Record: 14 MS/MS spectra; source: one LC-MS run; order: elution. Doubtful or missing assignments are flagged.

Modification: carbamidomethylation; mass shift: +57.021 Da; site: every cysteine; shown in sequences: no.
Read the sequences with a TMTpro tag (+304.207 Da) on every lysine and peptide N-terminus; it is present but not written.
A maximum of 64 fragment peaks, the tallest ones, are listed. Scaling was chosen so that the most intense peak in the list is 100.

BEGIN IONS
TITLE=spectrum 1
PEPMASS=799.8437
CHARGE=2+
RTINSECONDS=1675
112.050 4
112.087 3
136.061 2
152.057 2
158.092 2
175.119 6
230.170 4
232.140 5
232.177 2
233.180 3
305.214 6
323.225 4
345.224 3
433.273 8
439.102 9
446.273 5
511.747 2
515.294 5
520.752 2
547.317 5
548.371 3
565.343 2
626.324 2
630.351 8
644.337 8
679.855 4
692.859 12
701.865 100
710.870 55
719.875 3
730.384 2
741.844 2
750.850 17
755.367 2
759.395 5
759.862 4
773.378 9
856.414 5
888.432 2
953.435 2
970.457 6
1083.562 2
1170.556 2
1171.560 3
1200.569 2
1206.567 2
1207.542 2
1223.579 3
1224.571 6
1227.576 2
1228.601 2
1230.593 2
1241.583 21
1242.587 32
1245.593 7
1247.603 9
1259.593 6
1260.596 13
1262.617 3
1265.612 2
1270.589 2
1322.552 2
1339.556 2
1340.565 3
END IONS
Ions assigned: 175.12: y1; 232.14: y2; 345.22: y3; 446.27: y4; 433.27: b1; 547.32: b2; 158.09: y1-NH3; 515.29: y5-H3PO4; 644.34: y6-H3PO4; 773.38: y7-H3PO4; 630.35: b3-H3PO4; 759.40: b4-H3PO4; 888.43: b5-H3PO4; 750.85: prec-H3PO4^2; 112.09: immonium R-NH3; 305.21: tag ion
What it could be:
- QNT(ph)EES(ph)TIGR (95%)
Mass error: +1.1 ppm
Bonds covered: 6 of 9

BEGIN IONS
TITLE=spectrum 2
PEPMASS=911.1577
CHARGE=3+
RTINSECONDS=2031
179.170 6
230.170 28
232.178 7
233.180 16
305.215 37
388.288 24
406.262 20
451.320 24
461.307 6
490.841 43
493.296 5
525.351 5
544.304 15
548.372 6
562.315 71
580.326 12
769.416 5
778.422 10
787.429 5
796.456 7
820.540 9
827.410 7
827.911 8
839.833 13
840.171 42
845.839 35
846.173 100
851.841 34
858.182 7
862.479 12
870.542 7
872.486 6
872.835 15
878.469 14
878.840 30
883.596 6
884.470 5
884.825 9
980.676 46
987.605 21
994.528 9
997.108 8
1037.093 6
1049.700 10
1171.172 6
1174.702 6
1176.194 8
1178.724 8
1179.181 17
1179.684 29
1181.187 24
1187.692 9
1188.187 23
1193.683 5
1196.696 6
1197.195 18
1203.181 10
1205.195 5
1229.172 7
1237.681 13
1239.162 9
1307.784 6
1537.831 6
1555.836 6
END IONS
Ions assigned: 451.32: y1; 980.68: y3; 490.84: y3^2; 406.26: b1; 493.30: b2; 1049.70: y4-H3PO4; 525.35: y4-H3PO4^2; 1307.78: y6-H3PO4; 870.54: y7-H3PO4^2; 987.61: y9-H3PO4^2; 562.32: b3-H3PO4; 827.41: b9-H3PO4^2; 305.22: tag ion; 827.91: b9-H3PO4^2 13C
What it could be:
- TSS(ph)PHKEES(ph)PKK (98%)
Mass error: +0.4 ppm
Bonds covered: 4 of 11

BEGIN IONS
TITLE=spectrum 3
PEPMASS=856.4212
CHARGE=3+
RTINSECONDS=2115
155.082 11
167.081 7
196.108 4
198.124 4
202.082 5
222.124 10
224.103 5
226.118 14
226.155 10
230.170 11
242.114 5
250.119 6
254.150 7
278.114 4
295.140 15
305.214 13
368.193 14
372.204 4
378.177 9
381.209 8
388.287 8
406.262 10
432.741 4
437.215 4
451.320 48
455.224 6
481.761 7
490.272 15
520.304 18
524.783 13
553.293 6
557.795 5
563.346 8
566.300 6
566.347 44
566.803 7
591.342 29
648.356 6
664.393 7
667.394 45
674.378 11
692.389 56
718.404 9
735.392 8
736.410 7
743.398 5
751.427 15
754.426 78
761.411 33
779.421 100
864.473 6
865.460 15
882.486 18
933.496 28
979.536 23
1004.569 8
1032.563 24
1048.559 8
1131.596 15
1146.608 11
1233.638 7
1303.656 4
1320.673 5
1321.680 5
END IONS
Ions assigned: 451.32: y1; 566.35: y2; 667.39: y3; 754.43: y4; 882.49: y5; 979.54: y6; 490.27: y6^2; 406.26: b1; 520.30: b2; 591.34: b3; 692.39: b4; 779.42: b5; 933.50: b7; 1032.56: b8; 1146.61: b9; 1233.64: b10; 1320.67: b11; 736.41: y4-H2O; 864.47: y5-H2O; 865.46: y5-NH3; 432.74: y5-H2O^2; 481.76: y6-NH3^2; 1048.56: y7-H3PO4; 524.78: y7-H3PO4^2; 674.38: b4-H2O; 761.41: b5-H2O; 563.35: a3; 664.39: a4; 751.43: a5; 1004.57: a8; 155.08: internal-PG; 198.12: internal-PQ-CO; 202.08: internal-NS; 224.10: internal-SPG-H2O; 226.12: internal-PQ; 242.11: internal-SPG; 254.15: internal-PGV; 368.19: internal-PGVN; 455.22: internal-PGVNS; 305.21: tag ion; 1321.68: b11 13C
What it could be:
- TNATSPGVNSSTS(ph)PQSTDK (98%)
Mass error: +0.3 ppm
Bonds covered: 16 of 18

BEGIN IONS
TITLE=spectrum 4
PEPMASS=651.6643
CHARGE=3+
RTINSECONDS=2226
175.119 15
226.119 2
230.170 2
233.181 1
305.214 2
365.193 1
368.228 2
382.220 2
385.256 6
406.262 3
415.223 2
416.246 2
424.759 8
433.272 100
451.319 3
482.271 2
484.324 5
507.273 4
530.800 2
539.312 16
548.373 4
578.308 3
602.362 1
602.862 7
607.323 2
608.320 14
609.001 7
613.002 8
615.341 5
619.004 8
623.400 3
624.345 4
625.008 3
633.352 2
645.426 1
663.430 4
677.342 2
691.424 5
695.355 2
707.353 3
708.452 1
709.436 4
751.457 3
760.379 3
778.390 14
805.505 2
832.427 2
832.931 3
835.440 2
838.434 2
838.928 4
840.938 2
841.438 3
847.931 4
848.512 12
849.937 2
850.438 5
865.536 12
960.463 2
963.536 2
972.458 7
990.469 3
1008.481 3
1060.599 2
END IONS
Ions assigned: 175.12: y1; 385.26: y3; 484.32: y4; 865.54: y7; 433.27: y7^2; 539.31: y9^2; 406.26: b1; 608.32: b3; 695.36: b4; 368.23: y3-NH3; 623.40: y5-NH3; 751.46: y6-NH3; 848.51: y7-NH3; 424.76: y7-NH3^2; 963.54: y8-NH3; 482.27: y8-NH3^2; 530.80: y9-NH3^2; 624.35: y11-H3PO4^2; 677.34: b4-H2O; 778.39: b5-H3PO4; 990.47: b7-H3PO4; 619.00: prec-H3PO4^3; 226.12: internal-PQ; 382.22: internal-PQR; 691.42: internal-PQRVPL; 305.21: tag ion
What it could be:
- TSDST(ph)PDPQRVPLR (98%)
Mass error: +1.1 ppm
Bonds covered: 8 of 13

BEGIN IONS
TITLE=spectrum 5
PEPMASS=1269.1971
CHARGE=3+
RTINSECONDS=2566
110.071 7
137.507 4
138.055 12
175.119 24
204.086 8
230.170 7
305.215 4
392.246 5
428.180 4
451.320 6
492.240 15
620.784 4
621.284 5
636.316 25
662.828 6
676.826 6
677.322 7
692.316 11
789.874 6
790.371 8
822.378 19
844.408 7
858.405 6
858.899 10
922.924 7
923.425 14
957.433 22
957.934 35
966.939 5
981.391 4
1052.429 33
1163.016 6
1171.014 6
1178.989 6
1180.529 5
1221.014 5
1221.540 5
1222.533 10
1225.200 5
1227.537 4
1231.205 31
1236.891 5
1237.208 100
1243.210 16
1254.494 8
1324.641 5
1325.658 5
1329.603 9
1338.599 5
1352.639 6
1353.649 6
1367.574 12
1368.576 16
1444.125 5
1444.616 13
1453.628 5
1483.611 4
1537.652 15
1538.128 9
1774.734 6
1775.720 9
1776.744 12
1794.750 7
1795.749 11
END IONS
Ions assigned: 175.12: y1; 492.24: y4; 621.28: y5; 692.32: y6; 981.39: y8; 1052.43: y9; 1254.49: y11; 1367.57: y12; 1794.75: y16; 392.25: b1; 636.32: b3; 822.38: b5; 1352.64: b9; 676.83: b9^2; 789.87: b11^2; 858.41: b12^2; 922.92: b13^2; 1776.74: y16-H2O; 1483.61: y25-H2O^2; 1221.54: b8-H2O; 1222.53: b8-NH3; 957.43: b14-H3PO4^2; 1171.01: b18-H3PO4^2; 1368.58: b21-H2O^2; 1444.13: b23-H3PO4^2; 1324.64: a9; 428.18: internal-PSQD; 110.07: immonium H; 305.22: tag ion; 677.32: b9^2 13C; 790.37: b11^2 13C; 923.43: b13^2 13C; 957.93: b14-H3PO4^2 13C; 1353.65: b9 13C; 1444.62: b23-H3PO4^2 13C; 1795.75: y16 13C
What it could be:
- SEDADRCTLPEHES(ph)PSQDISDACEAESTER (98%)
Mass error: +0.2 ppm
Bonds covered: 16 of 29

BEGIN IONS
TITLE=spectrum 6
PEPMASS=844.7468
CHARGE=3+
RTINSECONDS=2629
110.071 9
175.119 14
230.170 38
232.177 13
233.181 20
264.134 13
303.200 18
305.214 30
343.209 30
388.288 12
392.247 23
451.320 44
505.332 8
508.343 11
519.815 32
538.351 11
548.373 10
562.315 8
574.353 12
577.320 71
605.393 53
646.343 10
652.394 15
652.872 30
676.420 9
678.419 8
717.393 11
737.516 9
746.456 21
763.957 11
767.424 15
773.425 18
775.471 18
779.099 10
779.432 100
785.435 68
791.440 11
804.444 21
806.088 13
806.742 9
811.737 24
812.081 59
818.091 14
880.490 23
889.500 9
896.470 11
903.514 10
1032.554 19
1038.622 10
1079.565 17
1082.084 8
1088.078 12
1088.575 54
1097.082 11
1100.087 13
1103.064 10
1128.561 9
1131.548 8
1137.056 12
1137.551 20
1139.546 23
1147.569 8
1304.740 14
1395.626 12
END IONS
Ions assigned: 175.12: y1; 343.21: y3; 577.32: y5; 392.25: b1; 505.33: b2; 646.34: y6-H3PO4; 1304.74: y9-H3PO4; 652.87: y9-H3PO4^2; 717.39: y10-H3PO4^2; 574.35: b3-H3PO4; 804.44: b5-H3PO4; 903.51: b6-H3PO4; 1032.55: b7-H3PO4; 110.07: immonium H; 305.21: tag ion
What it could be:
- SLS(ph)TEVEPKES(ph)PHPAR (60%)
- SLST(ph)EVEPKES(ph)PHPAR (30%)
The peaks do not settle the modification site.

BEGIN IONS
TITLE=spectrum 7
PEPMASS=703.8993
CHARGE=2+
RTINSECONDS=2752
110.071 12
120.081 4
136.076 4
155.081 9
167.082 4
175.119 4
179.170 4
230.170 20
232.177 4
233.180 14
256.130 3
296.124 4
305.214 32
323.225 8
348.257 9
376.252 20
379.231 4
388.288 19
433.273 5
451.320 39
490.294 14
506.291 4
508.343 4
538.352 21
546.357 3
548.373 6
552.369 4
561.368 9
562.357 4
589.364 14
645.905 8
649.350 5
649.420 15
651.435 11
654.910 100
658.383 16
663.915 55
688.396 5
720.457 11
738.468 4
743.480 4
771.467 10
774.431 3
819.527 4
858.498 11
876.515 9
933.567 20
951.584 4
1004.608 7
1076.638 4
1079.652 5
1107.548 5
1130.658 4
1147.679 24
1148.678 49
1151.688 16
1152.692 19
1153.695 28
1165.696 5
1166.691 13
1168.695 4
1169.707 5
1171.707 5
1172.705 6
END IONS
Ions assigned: 451.32: y1; 538.35: y2; 651.44: y3; 376.25: b1; 433.27: b2; 490.29: b3; 589.36: b4; 720.46: y4-H3PO4; 819.53: y5-H3PO4; 933.57: y7-H3PO4; 658.38: b5-H3PO4; 771.47: b6-H3PO4; 858.50: b7-H3PO4; 348.26: a1; 561.37: a4; 654.91: prec-H3PO4^2; 305.21: tag ion
What it could be:
- AGGVS(ph)LSK (99%)
Mass error: +0.9 ppm
Bonds covered: 7 of 7

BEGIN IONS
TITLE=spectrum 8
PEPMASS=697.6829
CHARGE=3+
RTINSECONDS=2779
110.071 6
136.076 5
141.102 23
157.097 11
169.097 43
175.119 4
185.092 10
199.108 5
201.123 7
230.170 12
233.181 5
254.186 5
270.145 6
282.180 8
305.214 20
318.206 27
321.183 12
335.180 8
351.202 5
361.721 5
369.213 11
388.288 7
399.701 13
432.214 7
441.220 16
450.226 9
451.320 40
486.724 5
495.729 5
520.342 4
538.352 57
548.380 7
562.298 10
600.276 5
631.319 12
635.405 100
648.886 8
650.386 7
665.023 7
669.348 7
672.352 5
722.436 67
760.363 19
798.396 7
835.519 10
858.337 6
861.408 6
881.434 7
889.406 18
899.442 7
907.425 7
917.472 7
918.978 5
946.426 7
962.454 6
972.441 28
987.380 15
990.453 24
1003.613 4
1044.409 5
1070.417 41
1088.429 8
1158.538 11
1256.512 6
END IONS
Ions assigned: 451.32: y1; 538.35: y2; 635.41: y3; 318.21: y3^2; 722.44: y4; 361.72: y4^2; 835.52: y5; 1003.61: y7; 562.30: b2; 858.34: b4; 987.38: b5; 1088.43: b6; 1256.51: b8; 520.34: y2-H2O; 631.32: b3-H3PO4; 760.36: b4-H3PO4; 889.41: b5-H3PO4; 990.45: b6-H3PO4; 1070.42: b6-H2O; 1158.54: b8-H3PO4; 665.02: prec-H3PO4^3; 141.10: internal-PA-CO; 157.10: internal-SP-CO; 169.10: internal-PA; 185.09: internal-SP; 199.11: internal-TP; 201.12: internal-IS; 270.15: internal-TPA; 282.18: internal-PAI; 369.21: internal-PAIS; 305.21: tag ion
What it could be:
- PCS(ph)EETPAISPSK (99%)
Mass error: +0.8 ppm
Bonds covered: 9 of 12

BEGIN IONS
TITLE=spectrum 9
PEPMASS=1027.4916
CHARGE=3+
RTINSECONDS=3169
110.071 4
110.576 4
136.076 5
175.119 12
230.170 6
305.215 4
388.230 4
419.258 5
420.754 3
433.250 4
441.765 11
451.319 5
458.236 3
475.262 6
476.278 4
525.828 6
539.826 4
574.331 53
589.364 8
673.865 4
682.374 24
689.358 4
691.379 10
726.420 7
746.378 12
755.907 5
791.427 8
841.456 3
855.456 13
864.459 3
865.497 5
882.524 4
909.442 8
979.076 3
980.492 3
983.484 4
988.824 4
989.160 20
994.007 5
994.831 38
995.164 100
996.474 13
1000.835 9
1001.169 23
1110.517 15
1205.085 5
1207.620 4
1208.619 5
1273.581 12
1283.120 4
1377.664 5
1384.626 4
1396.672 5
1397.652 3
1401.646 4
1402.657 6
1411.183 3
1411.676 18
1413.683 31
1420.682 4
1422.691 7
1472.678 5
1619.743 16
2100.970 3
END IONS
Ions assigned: 175.12: y1; 388.23: y4; 475.26: y5; 574.33: y6; 689.36: y7; 746.38: y8; 909.44: y9; 996.47: y10; 1110.52: y11; 1273.58: y12; 1401.65: y13; 1472.68: y14; 1619.74: y15; 419.26: b1; 476.28: b2; 589.36: b3; 726.42: b4; 882.52: b5; 441.77: b5^2; 539.83: b7^2; 458.24: y5-NH3; 2100.97: y20-H3PO4; 865.50: b5-NH3; 433.25: b5-NH3^2; 682.37: b10-H3PO4^2; 755.91: b11-H3PO4^2; 791.43: b12-H3PO4^2; 855.46: b13-H3PO4^2; 994.01: b15-H3PO4^2; 1205.09: b19-H3PO4^2; 994.83: prec-H3PO4^3; 110.07: immonium H; 136.08: immonium Y; 305.22: tag ion; 995.16: prec-H3PO4^3 13C; 1402.66: y13 13C
What it could be:
- NGLHRPVS(ph)TDFAQYNSYGDVSGGVR (65%)
- NGLHRPVST(ph)DFAQYNSYGDVSGGVR (35%)
The peaks do not settle the modification site.

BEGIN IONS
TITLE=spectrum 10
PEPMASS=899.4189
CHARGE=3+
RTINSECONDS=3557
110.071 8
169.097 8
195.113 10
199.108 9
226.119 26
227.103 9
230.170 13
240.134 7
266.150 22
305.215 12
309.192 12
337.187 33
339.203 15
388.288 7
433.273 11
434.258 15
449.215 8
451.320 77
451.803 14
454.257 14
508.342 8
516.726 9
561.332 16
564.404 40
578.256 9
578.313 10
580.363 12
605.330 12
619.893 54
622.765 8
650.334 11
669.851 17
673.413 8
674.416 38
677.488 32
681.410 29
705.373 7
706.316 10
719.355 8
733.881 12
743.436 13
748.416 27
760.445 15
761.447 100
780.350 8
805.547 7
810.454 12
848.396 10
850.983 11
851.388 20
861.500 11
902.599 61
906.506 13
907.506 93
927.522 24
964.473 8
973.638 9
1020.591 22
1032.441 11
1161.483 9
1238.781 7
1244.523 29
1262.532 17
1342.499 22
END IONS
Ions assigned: 451.32: y1; 564.40: y2; 677.49: y3; 805.55: y4; 902.60: y5; 451.80: y5^2; 973.64: y6; 1238.78: y9; 619.89: y9^2; 434.26: b1; 650.33: b3; 719.36: b4-H3PO4; 848.40: b5-H3PO4; 240.13: internal-PAA; 266.15: internal-PPA; 337.19: internal-PPAA; 339.20: internal-PQL; 305.22: tag ion
What it could be:
- ESES(ph)ES(ph)DETPPAAPQLIK (55%)
- ESES(ph)ESDET(ph)PPAAPQLIK (20%)
- ESESES(ph)DET(ph)PPAAPQLIK (10%)
The peaks do not settle the modification site.

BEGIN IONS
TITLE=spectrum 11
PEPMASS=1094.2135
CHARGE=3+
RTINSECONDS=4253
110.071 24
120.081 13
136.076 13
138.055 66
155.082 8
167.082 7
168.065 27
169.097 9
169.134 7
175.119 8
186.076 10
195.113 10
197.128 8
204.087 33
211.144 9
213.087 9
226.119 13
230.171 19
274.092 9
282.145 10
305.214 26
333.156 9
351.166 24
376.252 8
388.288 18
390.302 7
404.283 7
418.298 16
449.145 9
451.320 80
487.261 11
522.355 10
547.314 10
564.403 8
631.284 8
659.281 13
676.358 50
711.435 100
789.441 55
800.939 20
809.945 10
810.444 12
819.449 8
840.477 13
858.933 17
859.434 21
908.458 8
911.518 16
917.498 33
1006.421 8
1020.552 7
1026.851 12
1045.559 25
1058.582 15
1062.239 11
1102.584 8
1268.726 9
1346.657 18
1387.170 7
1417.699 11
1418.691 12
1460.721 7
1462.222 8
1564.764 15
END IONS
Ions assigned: 451.32: y1; 711.44: y3; 840.48: y4; 911.52: y5; 1058.58: y6; 1268.73: y8; 858.93: y12^2; 547.31: b2; 676.36: b3; 789.44: b4; 917.50: b5; 1045.56: b6; 1102.58: b7; 1346.66: b9; 1417.70: b10; 1564.76: b11; 1418.69: y9-NH3; 809.95: y12-H3PO4^2; 195.11: internal-PP; 211.14: internal-PL; 282.15: internal-PPS; 449.15: internal-PPSS(ph); 659.28: internal-PPSS(ph)PL; 120.08: immonium F; 136.08: immonium Y; 305.21: tag ion; 810.44: y12-H3PO4^2 13C; 859.43: y12^2 13C
What it could be:
- NQEIQQGEDAFPPSS(ph)PLFAEPYK (75%)
- NQEIQQGEDAFPPS(ph)SPLFAEPYK (15%)
The peaks do not settle the modification site.

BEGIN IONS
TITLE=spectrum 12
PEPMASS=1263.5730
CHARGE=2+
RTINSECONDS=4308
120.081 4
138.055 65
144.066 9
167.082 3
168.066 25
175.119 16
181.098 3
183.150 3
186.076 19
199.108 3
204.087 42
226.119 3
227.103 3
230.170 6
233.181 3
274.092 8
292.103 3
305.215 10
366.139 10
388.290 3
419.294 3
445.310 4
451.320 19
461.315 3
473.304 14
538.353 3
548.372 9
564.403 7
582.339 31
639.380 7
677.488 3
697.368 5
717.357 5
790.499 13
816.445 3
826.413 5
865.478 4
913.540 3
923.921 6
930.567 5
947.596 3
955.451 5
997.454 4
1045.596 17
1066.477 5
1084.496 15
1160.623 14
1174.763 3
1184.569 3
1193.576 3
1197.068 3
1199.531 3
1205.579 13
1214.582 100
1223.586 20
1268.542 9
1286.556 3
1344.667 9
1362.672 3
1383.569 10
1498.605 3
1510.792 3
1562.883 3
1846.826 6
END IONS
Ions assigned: 175.12: y1; 582.34: y4; 697.37: y5; 826.41: y6; 955.45: y7; 1084.50: y8; 1199.53: y9; 461.32: b1; 930.57: b5; 1045.60: b6; 1160.62: b7; 1066.48: y8-H2O; 1268.54: y10-H3PO4; 1383.57: y11-H3PO4; 1498.61: y12-H3PO4; 913.54: b5-NH3; 1344.67: b9-H3PO4; 1846.83: b13-H3PO4; 923.92: b13-H3PO4^2; 997.45: b14-H3PO4^2; 1214.58: prec-H3PO4^2; 120.08: immonium F; 305.22: tag ion
What it could be:
- RNLLEDDS(ph)DEEEDFFLR (99%)
Mass error: +1.2 ppm
Bonds covered: 11 of 16

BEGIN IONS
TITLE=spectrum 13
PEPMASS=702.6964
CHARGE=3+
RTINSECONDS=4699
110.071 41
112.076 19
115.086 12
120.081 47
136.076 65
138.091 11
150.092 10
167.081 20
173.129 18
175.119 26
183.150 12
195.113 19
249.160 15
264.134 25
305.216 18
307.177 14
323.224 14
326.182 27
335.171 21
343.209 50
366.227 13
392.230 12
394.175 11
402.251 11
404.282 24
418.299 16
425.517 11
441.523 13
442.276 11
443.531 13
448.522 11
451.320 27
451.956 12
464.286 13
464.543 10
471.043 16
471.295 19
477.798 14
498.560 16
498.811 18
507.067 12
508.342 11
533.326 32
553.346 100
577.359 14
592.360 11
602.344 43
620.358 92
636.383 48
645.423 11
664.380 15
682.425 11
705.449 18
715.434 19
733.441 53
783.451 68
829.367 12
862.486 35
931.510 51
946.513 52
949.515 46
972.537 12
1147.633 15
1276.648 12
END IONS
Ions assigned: 175.12: y1; 343.21: y3; 553.35: y5; 404.28: b1; 533.33: b2; 620.36: b3; 733.44: b4; 862.49: b5; 949.52: b6; 326.18: y3-NH3; 636.38: y6-H3PO4; 783.45: y7-H3PO4; 392.23: y7-H3PO4^2; 946.51: y8-H3PO4; 602.34: b3-H2O; 715.43: b4-H2O; 931.51: b6-H2O; 592.36: a3; 705.45: a4; 120.08: immonium F; 136.08: immonium Y; 305.22: tag ion
What it could be:
- VESLESLYFT(ph)PIPAR (90%)
Mass error: -4.6 ppm
Bonds covered: 9 of 14

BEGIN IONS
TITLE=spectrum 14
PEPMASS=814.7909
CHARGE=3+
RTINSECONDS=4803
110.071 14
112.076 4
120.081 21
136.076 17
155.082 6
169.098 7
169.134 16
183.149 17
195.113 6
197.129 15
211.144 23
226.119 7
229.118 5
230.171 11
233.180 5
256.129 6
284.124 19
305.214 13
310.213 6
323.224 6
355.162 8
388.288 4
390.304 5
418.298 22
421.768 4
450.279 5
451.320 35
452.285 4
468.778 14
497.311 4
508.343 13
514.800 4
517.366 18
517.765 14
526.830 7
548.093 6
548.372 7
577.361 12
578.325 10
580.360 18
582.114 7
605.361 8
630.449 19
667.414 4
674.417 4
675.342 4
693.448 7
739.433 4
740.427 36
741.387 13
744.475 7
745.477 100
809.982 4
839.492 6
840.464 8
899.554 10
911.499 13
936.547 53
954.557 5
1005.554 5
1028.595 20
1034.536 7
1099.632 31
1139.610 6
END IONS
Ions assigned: 451.32: y1; 508.34: y2; 675.34: y3; 517.77: y6^2; 418.30: b1; 517.37: b2; 630.45: b3; 745.48: b4; 899.55: b6; 1028.60: b7; 1099.63: b8; 577.36: y3-H3PO4; 740.43: y4-H3PO4; 839.49: y5-H3PO4; 936.55: y6-H3PO4; 468.78: y6-H3PO4^2; 390.30: a1; 155.08: internal-PG; 169.10: internal-AP; 169.13: internal-VP-CO; 183.15: internal-PL-CO; 197.13: internal-VP; 211.14: internal-PL; 229.12: internal-LD; 284.12: internal-PGE; 310.21: internal-PLV; 355.16: internal-PGEA; 136.08: immonium Y; 305.21: tag ion
What it could be:
- LVLDPGEAPLVPVYS(ph)GK (99%)
Mass error: +1.7 ppm
Bonds covered: 11 of 16

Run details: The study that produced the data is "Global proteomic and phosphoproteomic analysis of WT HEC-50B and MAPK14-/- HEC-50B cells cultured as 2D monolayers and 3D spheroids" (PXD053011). The sample derives from Homo sapiens. Sample details: strain: HEC-50B; material: cells; time: 12 days culture; extract: phosphopeptides (Fe-NTA enrichment); mixed conditions: wild type and MAPK14 knockout, 2D monolayer and 3D spheroid; fraction: 1. Digestion protease: trypsin. MS/MS on Orbitrap Exploris 480, fragmentation by HCD.